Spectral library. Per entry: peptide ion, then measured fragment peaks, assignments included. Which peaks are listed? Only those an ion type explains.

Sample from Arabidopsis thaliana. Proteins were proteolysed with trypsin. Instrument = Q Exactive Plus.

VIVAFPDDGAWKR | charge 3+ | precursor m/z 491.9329
120.081 87 imm(F)
143.118 14 internal VA-CO
158.092 4 y_1-NH3
159.092 11 imm(W)
171.113 23 internal VA
175.119 21 y_1
185.165 100 a_2
191.118 18 internal AF-CO
213.087 9 internal PD
213.160 46 b_2
217.133 10 internal FP-CO
219.113 3 internal AF
245.128 10 internal FP
284.196 6 internal IVA
312.229 5 b_3
318.181 4 internal VAF
328.113 8 internal PDD
424.206 3 y_7++
472.731 74 y_8++
489.295 6 y_3
537.259 4 y_9-H2O++
546.266 20 y_9++
581.787 6 y_10++
617.353 17 y_5
732.377 15 y_6
847.402 22 y_7
944.457 69 y_8
1091.525 6 y_9
Match probability: 99%